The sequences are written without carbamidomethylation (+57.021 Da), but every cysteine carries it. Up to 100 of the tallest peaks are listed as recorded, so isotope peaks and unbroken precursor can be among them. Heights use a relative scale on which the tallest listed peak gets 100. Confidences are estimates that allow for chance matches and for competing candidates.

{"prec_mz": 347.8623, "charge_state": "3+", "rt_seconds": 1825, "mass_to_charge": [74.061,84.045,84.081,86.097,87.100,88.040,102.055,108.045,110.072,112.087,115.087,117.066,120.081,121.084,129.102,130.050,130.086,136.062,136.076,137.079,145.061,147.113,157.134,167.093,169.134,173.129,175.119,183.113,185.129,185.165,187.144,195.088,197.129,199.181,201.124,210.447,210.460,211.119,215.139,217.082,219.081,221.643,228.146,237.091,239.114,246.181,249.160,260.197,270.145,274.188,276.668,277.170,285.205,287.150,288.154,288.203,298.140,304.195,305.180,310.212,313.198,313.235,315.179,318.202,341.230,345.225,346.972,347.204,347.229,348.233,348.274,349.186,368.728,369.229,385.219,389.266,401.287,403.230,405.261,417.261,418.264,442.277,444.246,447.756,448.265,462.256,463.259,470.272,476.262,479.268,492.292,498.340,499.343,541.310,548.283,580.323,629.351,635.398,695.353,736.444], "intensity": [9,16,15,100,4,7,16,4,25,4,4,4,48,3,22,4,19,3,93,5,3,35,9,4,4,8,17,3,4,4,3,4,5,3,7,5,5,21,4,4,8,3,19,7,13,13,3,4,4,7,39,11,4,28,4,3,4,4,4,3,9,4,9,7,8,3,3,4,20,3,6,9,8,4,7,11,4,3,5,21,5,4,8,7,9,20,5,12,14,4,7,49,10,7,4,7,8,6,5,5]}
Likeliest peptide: FRLYDTVK
Confidence: 0.99
Other contenders: nothing close
PTMs: none | Matched intensity: 48% | Bonds covered: 6 of 7 | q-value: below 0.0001 | Source protein: Tol-Pal system protein TolB (tolB, Q0K7W5) | Residues: 145-152 | Measured neutral mass: 1040.565 Da
Annotation: 74.061: y1(2+), 84.081: imm(K-NH3), 86.097: imm(L/I), 87.100: imm(L/I) 13C, 88.040: imm(D), 112.087: imm(R-NH3), 120.081: imm(F), 121.084: imm(F) 13C, 129.102: y1-H2O, 130.086: y1-NH3, 136.076: imm(Y), 137.079: imm(Y) 13C, 147.113: y1, 173.129: internal TV-CO, 183.113: internal TV-H2O, 201.124: internal TV, 217.082: internal DT, 246.181: y2, 287.150: b2-NH3, 288.154: b2-NH3 13C, 389.266: a3, 417.261: b3, 418.264: b3 13C, 444.246: y4-H2O, 447.756: y7(2+), 462.256: y4, 463.259: y4 13C, 548.283: internal RLYD, 580.323: b4, 695.353: b5

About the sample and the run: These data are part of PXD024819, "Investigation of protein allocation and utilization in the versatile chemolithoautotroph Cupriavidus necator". The biological material was derived from Cupriavidus necator H16. Sample details: strain: H16 (DSM 428); genome: GCA_000009285.2; material: whole cells; setting: chemostat steady state; medium: minimal medium, ammonium limitation (fructose carbon source); dilution rate: 0.25 per hour. For digestion, trypsin was used. MS2 spectra: HCD, acquired on Q Exactive HF.